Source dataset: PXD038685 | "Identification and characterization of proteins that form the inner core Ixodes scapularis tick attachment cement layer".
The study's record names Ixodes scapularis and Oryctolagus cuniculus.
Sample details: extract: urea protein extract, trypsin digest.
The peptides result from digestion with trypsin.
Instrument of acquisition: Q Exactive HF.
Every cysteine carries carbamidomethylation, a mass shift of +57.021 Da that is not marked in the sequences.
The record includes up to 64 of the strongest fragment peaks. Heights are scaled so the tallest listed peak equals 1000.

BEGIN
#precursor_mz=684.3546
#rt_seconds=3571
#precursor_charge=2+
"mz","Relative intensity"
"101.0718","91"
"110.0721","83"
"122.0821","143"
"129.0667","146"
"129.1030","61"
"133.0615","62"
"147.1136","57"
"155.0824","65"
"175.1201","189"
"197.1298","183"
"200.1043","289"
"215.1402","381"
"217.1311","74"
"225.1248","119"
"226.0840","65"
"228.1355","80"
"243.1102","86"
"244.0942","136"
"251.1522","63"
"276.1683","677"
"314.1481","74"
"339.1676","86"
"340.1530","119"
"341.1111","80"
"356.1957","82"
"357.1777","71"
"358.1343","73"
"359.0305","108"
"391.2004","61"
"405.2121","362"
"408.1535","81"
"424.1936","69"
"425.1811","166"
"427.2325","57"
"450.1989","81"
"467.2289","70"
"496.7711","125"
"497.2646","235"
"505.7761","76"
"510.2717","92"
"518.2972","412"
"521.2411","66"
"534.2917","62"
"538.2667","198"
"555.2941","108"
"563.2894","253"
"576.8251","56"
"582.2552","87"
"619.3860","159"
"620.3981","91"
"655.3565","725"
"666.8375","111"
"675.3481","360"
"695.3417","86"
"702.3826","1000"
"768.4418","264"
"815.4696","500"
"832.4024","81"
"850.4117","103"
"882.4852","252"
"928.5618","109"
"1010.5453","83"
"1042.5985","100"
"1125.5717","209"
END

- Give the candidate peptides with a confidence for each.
  #1 EIDQNLHIETR - very high

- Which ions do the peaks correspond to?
  101.0718 immonium Q, 110.0721 immonium H, 175.1201 y1, 215.1402 a2, 225.1248 b2-H2O, 228.1355 internal-NL, 243.1102 internal-QN, 244.0942 internal-DQ, 251.1522 internal-LH, 276.1683 y2, 340.1530 b3-H2O, 356.1957 internal-QNL, 357.1777 internal-IDQ, 405.2121 y3, 496.7711 y8-H2O 2+, 497.2646 y8-NH3 2+, 505.7761 y8 2+, 518.2972 y4, 563.2894 y9 2+, 582.2552 b5-H2O, 655.3565 y5, 675.3481 prec-H2O 2+, 695.3417 b6-H2O, 768.4418 y6, 832.4024 b7-H2O, 850.4117 b7, 882.4852 y7, 1010.5453 y8, 1125.5717 y9

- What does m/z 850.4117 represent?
  The peak at m/z 850.4117 is b7: the first 7 residues (EIDQNLH), charge 1+.

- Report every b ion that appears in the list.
  b7.